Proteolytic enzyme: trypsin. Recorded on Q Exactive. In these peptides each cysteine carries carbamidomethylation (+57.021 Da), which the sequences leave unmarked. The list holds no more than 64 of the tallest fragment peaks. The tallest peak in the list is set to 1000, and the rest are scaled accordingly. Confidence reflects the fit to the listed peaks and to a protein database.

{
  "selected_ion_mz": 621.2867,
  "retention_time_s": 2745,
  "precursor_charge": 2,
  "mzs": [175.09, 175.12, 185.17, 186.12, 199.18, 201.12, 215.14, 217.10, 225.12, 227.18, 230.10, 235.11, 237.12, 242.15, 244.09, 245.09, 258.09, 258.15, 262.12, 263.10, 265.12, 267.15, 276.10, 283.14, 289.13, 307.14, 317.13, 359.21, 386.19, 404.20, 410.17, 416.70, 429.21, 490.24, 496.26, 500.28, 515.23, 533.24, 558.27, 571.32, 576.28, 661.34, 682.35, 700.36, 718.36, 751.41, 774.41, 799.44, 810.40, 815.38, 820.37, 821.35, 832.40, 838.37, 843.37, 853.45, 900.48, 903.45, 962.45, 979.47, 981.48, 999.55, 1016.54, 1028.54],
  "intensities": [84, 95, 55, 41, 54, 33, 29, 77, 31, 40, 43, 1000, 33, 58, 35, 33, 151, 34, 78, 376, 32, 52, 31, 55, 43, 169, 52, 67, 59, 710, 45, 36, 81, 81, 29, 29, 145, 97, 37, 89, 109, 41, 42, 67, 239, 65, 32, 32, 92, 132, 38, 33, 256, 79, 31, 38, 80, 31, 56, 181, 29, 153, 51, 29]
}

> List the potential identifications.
{"DFFNGKEPCK": "99%"}

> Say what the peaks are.
int GK at 186.12; int PC-CO at 230.10; a2 at 235.11; b2-H2O at 245.09; int PC at 258.09; int KE at 258.15; int FN at 262.12; b2 at 263.10; y2-H2O at 289.13; y2 at 307.14; y3-H2O at 386.19; y3 at 404.20; b3 at 410.17; y7^2 at 416.70; int NGKE at 429.21; y8^2 at 490.24; y4-H2O at 515.23; y4 at 533.24; y5 at 661.34; y6 at 718.36; b7-H2O at 820.37; b7-NH3 at 821.35; y7 at 832.40; b7 at 838.37; y8-NH3 at 962.45; y8 at 979.47

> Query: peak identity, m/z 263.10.
Ion: b2. m/z: 263.10. Corresponds to the first 2 residues (DF), charge 1+.

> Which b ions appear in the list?
b2, b3 and b7.